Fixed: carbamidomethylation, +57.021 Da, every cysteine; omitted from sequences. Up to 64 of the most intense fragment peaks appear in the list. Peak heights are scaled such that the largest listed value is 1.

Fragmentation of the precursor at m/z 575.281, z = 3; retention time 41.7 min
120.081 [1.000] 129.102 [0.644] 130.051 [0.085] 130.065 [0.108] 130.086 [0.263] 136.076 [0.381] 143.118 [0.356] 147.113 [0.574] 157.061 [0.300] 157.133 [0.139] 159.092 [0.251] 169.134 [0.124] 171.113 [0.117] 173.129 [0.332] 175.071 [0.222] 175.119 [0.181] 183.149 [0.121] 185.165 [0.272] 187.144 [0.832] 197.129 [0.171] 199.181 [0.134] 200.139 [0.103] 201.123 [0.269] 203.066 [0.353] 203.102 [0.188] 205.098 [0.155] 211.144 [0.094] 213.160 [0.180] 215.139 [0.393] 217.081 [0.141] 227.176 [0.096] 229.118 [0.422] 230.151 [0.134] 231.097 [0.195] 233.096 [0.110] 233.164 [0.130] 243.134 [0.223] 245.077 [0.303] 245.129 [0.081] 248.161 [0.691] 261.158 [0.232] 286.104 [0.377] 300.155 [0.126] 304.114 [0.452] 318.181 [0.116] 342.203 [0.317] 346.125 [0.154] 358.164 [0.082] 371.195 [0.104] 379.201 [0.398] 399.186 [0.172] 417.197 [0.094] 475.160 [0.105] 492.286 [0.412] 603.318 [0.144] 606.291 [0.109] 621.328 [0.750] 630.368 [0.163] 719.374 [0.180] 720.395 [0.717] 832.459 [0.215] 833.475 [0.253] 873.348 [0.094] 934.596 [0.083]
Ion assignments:
y1 +K 147.113
y2 +T 248.161
y3 +M 379.201
y4 +L 492.286
y5 +E 621.328
y6 +V 720.395
y7 +L 833.475
b2 +SD 203.066
b3 +T 304.114
b4 +I 417.197
y1-H2O 129.102
y1-NH3 130.086
y2-H2O 230.151
y5-H2O 603.318
b3-H2O 286.104
b4-H2O 399.186
b8-H2O 873.348
a2 175.071
int ELV 342.203
int TED 346.125
int DEL 358.164
What it could be:
  SDTITEDELVELMTK (prob. 99%)
Formula: C72H122N16O30S; Explained intensity: 44%; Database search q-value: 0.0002

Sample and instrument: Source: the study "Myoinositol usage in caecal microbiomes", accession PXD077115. The specimen is from Gallus gallus. The study asks how gut bacteria of laying hens use myo-inositol, using anaerobic enrichment cultures from ileal and caecal digesta of three hens grown in minimal medium without myo-inositol, with unlabelled myo-inositol or with 13C-labelled myo-inositol. Cultures were sampled over a 36 h time course for metaproteomics with protein stable-isotope probing and 13C-NMR metabolomics. For digestion, trypsin was used. Setup: Q Exactive HF, HCD.